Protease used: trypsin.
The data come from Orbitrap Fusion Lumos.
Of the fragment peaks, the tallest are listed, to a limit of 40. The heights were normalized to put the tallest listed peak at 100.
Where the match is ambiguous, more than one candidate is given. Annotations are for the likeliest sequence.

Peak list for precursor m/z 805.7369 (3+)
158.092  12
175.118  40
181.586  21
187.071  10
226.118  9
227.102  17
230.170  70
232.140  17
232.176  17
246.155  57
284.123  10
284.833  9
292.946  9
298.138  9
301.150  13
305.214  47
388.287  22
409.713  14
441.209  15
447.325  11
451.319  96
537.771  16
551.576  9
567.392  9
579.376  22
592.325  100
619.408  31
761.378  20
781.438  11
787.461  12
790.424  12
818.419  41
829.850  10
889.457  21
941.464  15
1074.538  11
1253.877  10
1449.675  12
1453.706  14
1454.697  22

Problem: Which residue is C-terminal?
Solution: K, that is, lysine.

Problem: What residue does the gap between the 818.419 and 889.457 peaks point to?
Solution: The residue matching the gap of 71.038 is alanine (A), residue mass 71.037.

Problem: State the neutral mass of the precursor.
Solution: The calculation (m/z − 1.00728) × 3 returns 2414.189 Da.

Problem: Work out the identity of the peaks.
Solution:
* 451.319 = y1 +K[TMTpro]
* 579.376 = y2 +Q
* 781.438 = y4 +SD
* 941.464 = y5 +C[Carbamidomethyl]
* 592.325 = b3 +[TMTpro]-ASE
* 818.419 = b5 +PE
* 889.457 = b6 +A
* 1074.538 = b8 +QG
* 790.424 = a5
* 298.138 = int(PEA)
* 305.214 = cleaved tag

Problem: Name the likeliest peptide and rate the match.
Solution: [TMTpro]-ASEPEAQGEVTAC[Carbamidomethyl]SDQK[TMTpro] - almost certain, 99%

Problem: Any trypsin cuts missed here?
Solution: No missed cleavages.

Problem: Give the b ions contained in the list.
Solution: b3, b5, b6 and b8.